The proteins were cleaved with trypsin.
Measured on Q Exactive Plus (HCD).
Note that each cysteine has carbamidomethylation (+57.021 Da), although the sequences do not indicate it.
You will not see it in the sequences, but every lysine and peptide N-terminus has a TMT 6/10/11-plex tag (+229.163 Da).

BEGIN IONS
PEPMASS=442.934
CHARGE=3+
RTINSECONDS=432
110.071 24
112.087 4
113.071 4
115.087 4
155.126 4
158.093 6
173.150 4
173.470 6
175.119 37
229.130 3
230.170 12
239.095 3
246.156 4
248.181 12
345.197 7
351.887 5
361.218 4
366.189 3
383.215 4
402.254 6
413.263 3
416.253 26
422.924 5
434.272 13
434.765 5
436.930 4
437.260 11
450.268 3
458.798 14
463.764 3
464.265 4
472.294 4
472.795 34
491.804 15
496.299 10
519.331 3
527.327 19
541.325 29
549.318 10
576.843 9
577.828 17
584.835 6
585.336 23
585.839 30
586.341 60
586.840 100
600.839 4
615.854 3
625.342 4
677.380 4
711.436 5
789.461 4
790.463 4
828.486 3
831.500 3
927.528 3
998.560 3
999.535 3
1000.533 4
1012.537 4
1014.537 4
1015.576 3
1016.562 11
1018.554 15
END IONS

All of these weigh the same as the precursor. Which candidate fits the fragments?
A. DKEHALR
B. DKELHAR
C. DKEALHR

Option B. Compare the matched b and y ions: 8 for A, 12 for B and 8 for C.

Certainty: almost certain
Peak annotations:
imm H 110.07
imm R-NH3 112.09
y1-NH3 158.09
y1 175.12
y2-NH3 229.13
cleaved tag 230.17
y2 246.16
b1 345.20
y3-NH3 366.19
y3 383.22
b3++ 416.25
precursor-H2O+++ 436.93
precursor-NH3+++ 437.26
b4++ 472.80
y6++ 491.80
y4 496.30
b5++ 541.33
b6++ 576.84
y5 625.34
b3 831.50